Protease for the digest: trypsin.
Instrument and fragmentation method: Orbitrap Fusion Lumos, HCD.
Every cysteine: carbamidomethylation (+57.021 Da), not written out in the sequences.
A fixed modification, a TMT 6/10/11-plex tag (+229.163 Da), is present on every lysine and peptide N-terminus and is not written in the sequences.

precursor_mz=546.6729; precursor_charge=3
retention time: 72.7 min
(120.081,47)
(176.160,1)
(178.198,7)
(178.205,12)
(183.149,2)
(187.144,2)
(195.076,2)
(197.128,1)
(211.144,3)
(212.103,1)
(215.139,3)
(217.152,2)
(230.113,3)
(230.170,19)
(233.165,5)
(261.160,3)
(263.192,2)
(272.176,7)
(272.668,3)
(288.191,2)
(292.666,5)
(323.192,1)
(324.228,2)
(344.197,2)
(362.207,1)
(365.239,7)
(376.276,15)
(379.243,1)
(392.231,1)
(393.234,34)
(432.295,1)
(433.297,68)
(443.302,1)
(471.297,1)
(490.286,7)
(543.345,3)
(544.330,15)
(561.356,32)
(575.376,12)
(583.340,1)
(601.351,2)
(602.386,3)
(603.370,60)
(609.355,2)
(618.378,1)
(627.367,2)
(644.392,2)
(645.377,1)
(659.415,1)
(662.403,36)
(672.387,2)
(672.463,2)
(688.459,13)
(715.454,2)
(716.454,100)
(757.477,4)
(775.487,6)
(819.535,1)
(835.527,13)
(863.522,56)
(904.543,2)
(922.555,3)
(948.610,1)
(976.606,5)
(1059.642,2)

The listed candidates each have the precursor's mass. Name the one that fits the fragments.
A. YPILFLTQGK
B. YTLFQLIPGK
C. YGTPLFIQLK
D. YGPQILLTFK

A. Matching the b and y ions to the spectrum gives 13 for A, 4 for B, 2 for C and 2 for D.

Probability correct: 0.99
Ions assigned: 120.081 (imm(F)), 183.149 (int(PI-CO)), 187.144 (int(LT-CO)), 197.128 (int(LT-H2O)), 211.144 (int(PI)), 212.103 (int(TQ-H2O)), 215.139 (int(LT)), 217.152 (y(2)++), 230.113 (int(TQ)), 230.170 (cleaved tag), 233.165 (int(LF-CO)), 261.160 (int(LF)), 272.668 (y(3)-NH3++), 323.192 (y(4)-NH3++), 324.228 (int(PIL)), 344.197 (int(FLT-H2O)), 362.207 (int(FLT)), 365.239 (a(1)), 376.276 (y(1)), 379.243 (y(5)-H2O++), 393.234 (b(1)), 433.297 (y(2)), 471.297 (int(PILF)), 490.286 (b(2)), 543.345 (y(3)-H2O), 544.330 (y(3)-NH3), 561.356 (y(3)), 575.376 (a(3)), 603.370 (b(3)), 644.392 (y(4)-H2O), 645.377 (y(4)-NH3), 662.403 (y(4)), 688.459 (a(4)), 716.454 (b(4)), 757.477 (y(5)-H2O), 775.487 (y(5)), 835.527 (a(5)), 863.522 (b(5)), 904.543 (y(6)-H2O), 922.555 (y(6)), 948.610 (a(6)), 976.606 (b(6)), 1059.642 (b(7)-H2O)